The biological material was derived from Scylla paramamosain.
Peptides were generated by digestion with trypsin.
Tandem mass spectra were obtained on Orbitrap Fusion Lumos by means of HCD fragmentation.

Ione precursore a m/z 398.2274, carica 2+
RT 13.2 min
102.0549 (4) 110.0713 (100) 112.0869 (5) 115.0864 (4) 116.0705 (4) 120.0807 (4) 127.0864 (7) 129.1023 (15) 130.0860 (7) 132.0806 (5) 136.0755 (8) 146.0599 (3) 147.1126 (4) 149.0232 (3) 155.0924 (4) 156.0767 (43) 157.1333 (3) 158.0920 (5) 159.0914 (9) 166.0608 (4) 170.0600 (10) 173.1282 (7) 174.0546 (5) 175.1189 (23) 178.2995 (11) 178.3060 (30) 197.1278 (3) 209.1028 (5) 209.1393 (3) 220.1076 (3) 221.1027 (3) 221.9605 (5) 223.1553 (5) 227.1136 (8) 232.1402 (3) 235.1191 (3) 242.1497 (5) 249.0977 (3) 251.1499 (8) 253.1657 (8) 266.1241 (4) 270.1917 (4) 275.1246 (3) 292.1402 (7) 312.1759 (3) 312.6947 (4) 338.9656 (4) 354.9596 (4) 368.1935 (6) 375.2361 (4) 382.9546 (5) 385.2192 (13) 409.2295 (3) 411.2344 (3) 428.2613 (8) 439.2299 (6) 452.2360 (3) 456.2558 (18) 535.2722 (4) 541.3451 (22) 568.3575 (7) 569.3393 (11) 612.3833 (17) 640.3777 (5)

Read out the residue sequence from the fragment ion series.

Precursor m/z 398.2274, charge 2+, neutral mass 794.440 Da.

y series | from C-terminus | start H2O + H+ (19.018):
y1 156.0767: +137.0589 = H
y2 227.1136: +71.0369 = A
y4 411.2344: +184.1208 = possibly A + L/I
Final y -> MH+: 384.21 = a stretch of undetermined residues

Reading from the N-terminal end, the b series starts at a proton (1.007):
b2 270.1917: +269.1844 = possibly L/I + R
b3 385.2192: +115.0275 = D
b4 456.2558: +71.0366 = A
b5 569.3393: +113.0835 = L/I
b6 640.3777: +71.0384 = A
End of the b ladder to MH+ - H2O: 137.06 = H

Together the steps give [269.1844]DALAH, with each open stretch written as its mass. Read L as L or I.

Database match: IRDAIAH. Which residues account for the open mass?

269.1844: IR, 269.185 by calculation
Peptide mass: 794.440 Da (calculated).

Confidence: very likely
Interpreted peaks: 110.0713 -> Imm-H, 112.0869 -> Imm-R-NH3, 156.0767 -> y1, 209.1028 -> y2-H2O, 227.1136 -> y2, 253.1657 -> b2-NH3, 270.1917 -> b2, 312.1759 -> b6-NH3 2+, 368.1935 -> b3-NH3, 385.2192 -> b3, 411.2344 -> y4, 428.2613 -> a4, 439.2299 -> b4-NH3, 456.2558 -> b4, 541.3451 -> a5, 569.3393 -> b5, 612.3833 -> a6, 640.3777 -> b6